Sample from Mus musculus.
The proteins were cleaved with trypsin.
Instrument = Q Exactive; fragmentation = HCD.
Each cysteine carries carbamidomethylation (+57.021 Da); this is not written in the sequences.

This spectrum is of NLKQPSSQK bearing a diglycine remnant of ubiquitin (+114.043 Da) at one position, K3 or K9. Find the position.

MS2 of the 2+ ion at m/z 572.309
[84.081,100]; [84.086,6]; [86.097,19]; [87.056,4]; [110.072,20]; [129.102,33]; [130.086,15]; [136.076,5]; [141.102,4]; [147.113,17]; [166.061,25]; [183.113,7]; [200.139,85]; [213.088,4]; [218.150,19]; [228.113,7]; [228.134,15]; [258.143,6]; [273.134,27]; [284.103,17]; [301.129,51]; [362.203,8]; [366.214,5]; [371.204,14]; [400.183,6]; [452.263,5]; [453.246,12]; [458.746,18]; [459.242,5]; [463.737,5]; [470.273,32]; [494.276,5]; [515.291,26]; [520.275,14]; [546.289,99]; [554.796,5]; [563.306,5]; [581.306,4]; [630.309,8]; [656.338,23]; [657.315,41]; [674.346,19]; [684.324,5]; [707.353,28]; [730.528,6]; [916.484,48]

It is K3, and not K9, that fits b3 at 470.273, y5 at 546.289 and y6 at 674.346. The modified residue is K3: NLK[GG]QPSSQK.

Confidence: 99%
Annotation:
mz,ion
84.08,immonium K-NH3
546.29,y5
200.14,a2
916.48,y7
657.32,y6-NH3
129.10,y1-H2O
470.27,b3
515.29,y8++
656.34,y6-H2O
674.35,y6
86.10,immonium L/I
458.75,y7++
147.11,y1
228.13,b2
130.09,y1-NH3
371.20,K[GG]Q internal
453.25,b3-NH3
362.20,y3
258.14,y2-NH3
400.18,QPSS internal
452.26,b3-H2O
563.31,p-H2O++
87.06,a1
581.31,b4-NH3